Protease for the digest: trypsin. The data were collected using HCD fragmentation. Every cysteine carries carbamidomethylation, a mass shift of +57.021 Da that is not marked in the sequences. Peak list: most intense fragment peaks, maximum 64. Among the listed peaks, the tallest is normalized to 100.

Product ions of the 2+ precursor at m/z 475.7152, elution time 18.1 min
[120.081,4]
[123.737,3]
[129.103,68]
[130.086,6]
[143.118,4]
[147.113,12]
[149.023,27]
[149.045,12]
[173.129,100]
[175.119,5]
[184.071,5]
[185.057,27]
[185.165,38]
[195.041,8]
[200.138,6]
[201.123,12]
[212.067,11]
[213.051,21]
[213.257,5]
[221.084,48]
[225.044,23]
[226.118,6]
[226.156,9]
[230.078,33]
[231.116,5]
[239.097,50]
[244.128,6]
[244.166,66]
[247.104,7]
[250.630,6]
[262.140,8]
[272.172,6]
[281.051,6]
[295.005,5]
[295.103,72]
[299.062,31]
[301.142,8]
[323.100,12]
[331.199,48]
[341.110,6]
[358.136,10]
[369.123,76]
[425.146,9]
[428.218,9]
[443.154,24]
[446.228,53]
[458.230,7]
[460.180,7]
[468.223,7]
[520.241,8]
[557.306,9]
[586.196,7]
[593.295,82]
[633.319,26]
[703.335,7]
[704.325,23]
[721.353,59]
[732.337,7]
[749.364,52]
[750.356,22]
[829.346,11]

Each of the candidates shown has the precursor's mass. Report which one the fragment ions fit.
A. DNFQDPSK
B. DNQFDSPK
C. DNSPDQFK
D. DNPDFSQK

Choice B (DNQFDSPK). Matched ions (b and y): 5 for A, 8 for B, 3 for C and 3 for D.

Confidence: 0.99
What each peak is:
120.081	imm F
129.103	y1-H2O
130.086	y1-NH3
147.113	y1
212.067	b2-H2O
213.051	b2-NH3
226.156	y2-H2O
230.078	b2
244.166	y2
331.199	y3
341.110	b3-NH3
358.136	b3
428.218	y4-H2O
446.228	y4
593.295	y5
704.325	y6-NH3
721.353	y6